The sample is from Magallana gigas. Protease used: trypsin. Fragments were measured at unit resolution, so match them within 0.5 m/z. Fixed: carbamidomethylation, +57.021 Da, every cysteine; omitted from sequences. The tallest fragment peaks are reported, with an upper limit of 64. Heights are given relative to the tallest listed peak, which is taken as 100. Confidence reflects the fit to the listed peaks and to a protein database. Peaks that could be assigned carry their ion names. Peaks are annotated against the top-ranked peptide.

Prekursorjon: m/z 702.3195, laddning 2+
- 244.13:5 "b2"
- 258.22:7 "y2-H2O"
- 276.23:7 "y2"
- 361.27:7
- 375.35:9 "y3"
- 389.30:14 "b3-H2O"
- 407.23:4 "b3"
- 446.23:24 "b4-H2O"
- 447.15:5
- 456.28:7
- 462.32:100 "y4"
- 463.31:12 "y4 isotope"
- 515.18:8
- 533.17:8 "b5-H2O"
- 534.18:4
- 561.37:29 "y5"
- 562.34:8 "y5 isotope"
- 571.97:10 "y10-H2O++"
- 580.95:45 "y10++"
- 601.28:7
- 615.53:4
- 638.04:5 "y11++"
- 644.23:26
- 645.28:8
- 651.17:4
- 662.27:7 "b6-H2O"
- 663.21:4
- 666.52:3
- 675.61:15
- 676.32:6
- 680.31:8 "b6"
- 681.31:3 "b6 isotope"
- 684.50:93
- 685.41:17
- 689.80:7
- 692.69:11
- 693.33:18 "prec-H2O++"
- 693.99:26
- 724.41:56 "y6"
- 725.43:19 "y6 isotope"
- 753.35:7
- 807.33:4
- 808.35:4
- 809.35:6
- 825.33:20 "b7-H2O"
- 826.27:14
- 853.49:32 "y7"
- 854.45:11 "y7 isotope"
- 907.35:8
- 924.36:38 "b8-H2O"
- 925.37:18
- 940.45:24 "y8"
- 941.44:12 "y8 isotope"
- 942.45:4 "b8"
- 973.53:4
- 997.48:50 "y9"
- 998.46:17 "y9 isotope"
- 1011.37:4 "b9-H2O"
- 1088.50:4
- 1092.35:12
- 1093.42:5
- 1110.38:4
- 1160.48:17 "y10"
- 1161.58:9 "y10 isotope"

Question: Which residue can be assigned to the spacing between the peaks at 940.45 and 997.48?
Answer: The residue mass of glycine (G) is 57.02, which matches the gap of 57.03.

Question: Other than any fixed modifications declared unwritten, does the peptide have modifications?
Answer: No.

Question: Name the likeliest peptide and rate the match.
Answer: ENYGSEYVSVEK - high

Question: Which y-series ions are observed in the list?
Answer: y2, y3, y4, y5, y6, y7, y8, y9, y10 and y11.

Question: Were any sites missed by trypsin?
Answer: Missed cleavages: none.

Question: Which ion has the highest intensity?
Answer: The peak at m/z 462.32 belongs to y4, i.e. the last 4 residues (SVEK), charge 1+.

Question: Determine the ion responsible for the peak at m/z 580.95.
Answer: Peak m/z 580.95 -> y10++: the last 10 residues (YGSEYVSVEK), charge 2+.